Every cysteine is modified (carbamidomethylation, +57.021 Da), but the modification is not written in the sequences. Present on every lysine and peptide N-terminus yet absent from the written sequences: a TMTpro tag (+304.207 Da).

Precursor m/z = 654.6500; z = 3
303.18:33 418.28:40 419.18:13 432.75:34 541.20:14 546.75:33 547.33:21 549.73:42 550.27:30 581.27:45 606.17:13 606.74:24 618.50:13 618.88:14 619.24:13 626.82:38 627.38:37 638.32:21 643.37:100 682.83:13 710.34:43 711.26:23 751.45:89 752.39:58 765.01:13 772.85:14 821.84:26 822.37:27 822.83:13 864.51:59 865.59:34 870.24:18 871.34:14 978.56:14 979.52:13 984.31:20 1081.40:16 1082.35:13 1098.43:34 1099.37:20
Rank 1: EFGLLNNCEYDQR (prob. 0.99)
PTMs: only the fixed ones
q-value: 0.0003
Protein: cAMP-binding proteins-catabolite gene activator and regulatory subunit of cAMP-dependent protein kinase (KY5_5379, A0A291QFU9)
Precursor neutral mass: 1960.928 Da
Order not shown by the fragments: F2-G3, Q12-R13
Fragment assignments:
303.18 33 y2
418.28 40 y3
419.18 13 y3 iso1
432.75 34 none
541.20 14 y8-NH3 2+ or y8-H2O 2+
546.75 33 b7 2+
547.33 21 none
549.73 42 y8 2+
550.27 30 none
581.27 45 y4
606.17 13 none
606.74 24 y9 2+
618.50 13 none
618.88 14 none
619.24 13 none
626.82 38 b8 2+
627.38 37 none
638.32 21 b3
643.37 100 none
682.83 13 none
710.34 43 y5
711.26 23 y5 iso1
751.45 89 b4
752.39 58 none
765.01 13 y12 2+
772.85 14 b10 2+
821.84 26 none
822.37 27 none
822.83 13 none
864.51 59 b5
865.59 34 b5 iso1
870.24 18 y6
871.34 14 none
978.56 14 b6
979.52 13 none
984.31 20 y7
1081.40 16 y8-NH3
1082.35 13 y8-NH3 iso1
1098.43 34 y8
1099.37 20 y8 iso1

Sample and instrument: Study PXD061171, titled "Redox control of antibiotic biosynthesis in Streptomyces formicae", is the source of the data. Material from Streptomyces formicae was analysed. The sample: material: whole-cell biomass; medium: SFM agar; time: 5 days growth. Digestion of the proteins employed trypsin. Mass spectrometer Orbitrap Eclipse, fragmentation CID. Fragment tolerance: 0.5 m/z.